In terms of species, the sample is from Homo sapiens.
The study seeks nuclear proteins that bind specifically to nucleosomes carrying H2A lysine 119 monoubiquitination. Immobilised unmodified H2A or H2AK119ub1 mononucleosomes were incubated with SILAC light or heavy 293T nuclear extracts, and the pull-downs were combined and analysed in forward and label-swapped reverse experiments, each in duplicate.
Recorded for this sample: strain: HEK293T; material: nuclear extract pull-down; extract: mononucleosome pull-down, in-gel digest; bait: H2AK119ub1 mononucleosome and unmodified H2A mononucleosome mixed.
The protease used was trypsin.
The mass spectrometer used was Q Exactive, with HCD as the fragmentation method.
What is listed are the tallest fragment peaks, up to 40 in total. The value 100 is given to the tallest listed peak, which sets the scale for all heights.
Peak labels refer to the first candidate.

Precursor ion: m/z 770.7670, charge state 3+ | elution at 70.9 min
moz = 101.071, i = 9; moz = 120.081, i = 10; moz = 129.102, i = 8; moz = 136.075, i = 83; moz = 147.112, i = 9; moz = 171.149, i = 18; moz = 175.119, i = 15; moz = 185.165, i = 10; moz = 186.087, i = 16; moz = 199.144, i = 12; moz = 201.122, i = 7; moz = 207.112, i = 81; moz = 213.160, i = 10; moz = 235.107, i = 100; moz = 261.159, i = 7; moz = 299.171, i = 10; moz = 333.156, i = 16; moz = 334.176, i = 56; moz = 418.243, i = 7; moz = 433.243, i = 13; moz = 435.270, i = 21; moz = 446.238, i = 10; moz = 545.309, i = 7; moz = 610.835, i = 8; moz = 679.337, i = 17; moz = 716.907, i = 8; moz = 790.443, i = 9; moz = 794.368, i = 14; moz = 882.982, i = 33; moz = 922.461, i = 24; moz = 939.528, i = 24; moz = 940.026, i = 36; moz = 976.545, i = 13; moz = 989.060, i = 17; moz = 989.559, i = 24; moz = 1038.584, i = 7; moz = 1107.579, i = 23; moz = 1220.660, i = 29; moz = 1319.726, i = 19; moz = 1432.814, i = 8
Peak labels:
m/z 235.107: b2
m/z 136.075: imm. Y
m/z 207.112: a2
m/z 334.176: b3
m/z 940.026: y15²⁺ M+1
m/z 882.982: y14²⁺
m/z 1220.660: y9
m/z 939.528: y15²⁺
m/z 989.559: y16²⁺ M+1
m/z 922.461: y7
m/z 1107.579: y8
m/z 435.270: y3
m/z 1319.726: y10
m/z 171.149: VV-CO internal
m/z 679.337: y5
m/z 989.060: y16²⁺
m/z 333.156: GQF internal
m/z 186.087: GQ internal
m/z 175.119: y1
m/z 794.368: y6
m/z 433.243: b4
m/z 199.144: VV internal
m/z 213.160: VL internal
m/z 446.238: LGQF internal
m/z 120.081: imm. F
m/z 299.171: LGQ internal
m/z 185.165: VL-CO internal
m/z 790.443: y12²⁺
m/z 101.071: imm. Q
m/z 716.907: y11²⁺
m/z 610.835: y9²⁺
m/z 1432.814: y11
m/z 418.243: y3-NH3
m/z 261.159: FL internal
m/z 1038.584: y17²⁺
Interpretation: AYVVLGQFLVLK[Carbamidomethyl]KDEDLFR (85%); alternatively none of these (15%)
Modified residues: carbamidomethylation on K12 | Chemical formula: C109H172N26O29 | Theoretical neutral mass: 2309.2784 Da | Explained intensity: 95% | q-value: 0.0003 | Taxon: Homo sapiens | Residues the ladder does not order: A1-Y2, G6-Q7, E15-D16, L17-F18